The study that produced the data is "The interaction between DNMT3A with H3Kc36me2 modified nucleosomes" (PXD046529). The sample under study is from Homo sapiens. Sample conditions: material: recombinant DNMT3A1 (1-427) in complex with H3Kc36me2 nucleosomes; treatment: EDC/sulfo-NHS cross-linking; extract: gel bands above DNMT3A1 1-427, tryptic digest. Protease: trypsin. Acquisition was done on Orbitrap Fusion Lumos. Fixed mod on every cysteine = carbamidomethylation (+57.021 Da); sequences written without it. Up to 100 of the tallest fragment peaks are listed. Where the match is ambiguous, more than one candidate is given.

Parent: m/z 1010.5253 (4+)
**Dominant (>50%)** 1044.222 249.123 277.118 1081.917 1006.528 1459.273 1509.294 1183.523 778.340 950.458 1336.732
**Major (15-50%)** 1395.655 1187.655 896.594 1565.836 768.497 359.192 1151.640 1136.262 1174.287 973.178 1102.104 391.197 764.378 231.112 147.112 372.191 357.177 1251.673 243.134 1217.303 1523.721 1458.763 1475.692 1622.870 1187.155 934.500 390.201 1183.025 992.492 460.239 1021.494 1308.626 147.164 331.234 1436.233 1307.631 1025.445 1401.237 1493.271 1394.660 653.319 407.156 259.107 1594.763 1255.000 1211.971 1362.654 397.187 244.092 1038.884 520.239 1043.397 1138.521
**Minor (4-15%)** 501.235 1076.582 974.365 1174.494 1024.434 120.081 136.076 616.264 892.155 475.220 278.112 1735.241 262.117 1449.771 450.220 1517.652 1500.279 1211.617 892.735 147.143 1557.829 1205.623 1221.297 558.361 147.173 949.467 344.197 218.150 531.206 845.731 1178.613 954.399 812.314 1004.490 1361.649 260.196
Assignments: 147.11 = y1, 218.15 = y2, 331.23 = y3, 1102.10 = y20^2, 1151.64 = y21^2, 1187.16 = y22^2, 1251.67 = y23^2, 1336.73 = y25^2, 1401.24 = y26^2, 934.50 = y26^3, 1458.76 = y27^2, 1509.29 = y28^2, 1006.53 = y28^3, 1565.84 = y29^2, 1044.22 = y29^3, 1081.92 = y30^3, 1136.26 = y31^3, 1174.29 = y32^3, 1217.30 = y33^3, 1255.00 = y34^3, 277.12 = b2, 390.20 = b3, 950.46 = y8-H2O, 1449.77 = y27-H2O^2, 1500.28 = y28-H2O^2, 259.11 = b2-H2O, 372.19 = b3-H2O, 501.24 = b4-H2O, 616.26 = b5-NH3, 778.34 = b6-H2O, 249.12 = a2, 243.13 = internal-LE, 244.09 = internal-EN, 278.11 = internal-NY, 357.18 = internal-LEN, 391.20 = internal-NYL, 407.16 = internal-ENY, 520.24 = internal-LENY, 120.08 = imm. F, 136.08 = imm. Y, 1187.66 = y22^2 isotope, 1459.27 = y27^2 isotope
Top candidate: EFLENYLLTDEGLEAVNKDKPLGAVALKSYEEELAK [probable, 90%]
PTMs: none; Elemental formula: C182H288N42O61; Error: -0.1 ppm; Matched intensity: 57%; Cleavages seen: 17 of 35; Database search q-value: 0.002; Source protein: Maltose/maltodextrin-binding periplasmic protein (malE, P0AEX9); Position in protein: 304-339